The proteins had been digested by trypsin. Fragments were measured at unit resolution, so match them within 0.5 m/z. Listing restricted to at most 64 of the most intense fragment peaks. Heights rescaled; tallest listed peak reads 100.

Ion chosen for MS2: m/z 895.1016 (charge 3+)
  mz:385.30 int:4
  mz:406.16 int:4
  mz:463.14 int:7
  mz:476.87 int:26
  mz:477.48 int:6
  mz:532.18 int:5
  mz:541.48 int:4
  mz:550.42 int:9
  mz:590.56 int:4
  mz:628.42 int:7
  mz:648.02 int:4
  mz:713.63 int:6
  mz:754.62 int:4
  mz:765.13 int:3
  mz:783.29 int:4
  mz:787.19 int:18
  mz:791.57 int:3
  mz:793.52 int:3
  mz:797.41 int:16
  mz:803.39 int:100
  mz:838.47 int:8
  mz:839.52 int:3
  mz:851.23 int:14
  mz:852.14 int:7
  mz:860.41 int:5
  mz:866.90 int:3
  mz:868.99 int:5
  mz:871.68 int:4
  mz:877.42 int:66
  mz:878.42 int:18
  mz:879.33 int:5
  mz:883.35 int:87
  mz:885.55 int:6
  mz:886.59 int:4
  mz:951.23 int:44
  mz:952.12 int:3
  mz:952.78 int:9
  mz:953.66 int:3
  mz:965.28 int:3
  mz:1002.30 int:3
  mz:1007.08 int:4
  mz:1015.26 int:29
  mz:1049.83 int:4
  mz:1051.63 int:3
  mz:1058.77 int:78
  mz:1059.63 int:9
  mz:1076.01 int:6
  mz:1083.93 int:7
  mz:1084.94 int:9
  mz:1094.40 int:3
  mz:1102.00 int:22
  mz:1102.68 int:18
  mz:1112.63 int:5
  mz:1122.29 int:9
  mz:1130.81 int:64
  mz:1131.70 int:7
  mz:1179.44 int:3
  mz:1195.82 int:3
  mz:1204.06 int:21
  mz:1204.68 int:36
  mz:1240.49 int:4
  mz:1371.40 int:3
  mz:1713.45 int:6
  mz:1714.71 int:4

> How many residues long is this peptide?
Peptide length = 24 residues.

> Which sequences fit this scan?
#1 EFFGSSQLSQFMDQVNPLSGVTHK (99%)

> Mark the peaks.
mz,ion
385.30,y3
406.16,b3-H2O
476.87,y9(2+)
541.48,y5
550.42,b5-H2O
590.56,y11(2+)
628.42,y6
648.02,y12(2+)
713.63,y13(2+)
783.29,b7
787.19,y14(2+)
803.39,y22(3+)
838.47,y8
839.52,y8+i
851.23,y15(2+)
885.55,y16-H2O(2+)
951.23,y17(2+)
952.78,y9
953.66,y9+i
1015.26,y18(2+)
1051.63,y10
1058.77,y19(2+)
1102.00,y20(2+)
1130.81,y21(2+)
1204.06,y22(2+)

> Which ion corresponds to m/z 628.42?
The ion observed at m/z 628.42 is y6. It represents the last 6 residues (SGVTHK), charge 1+.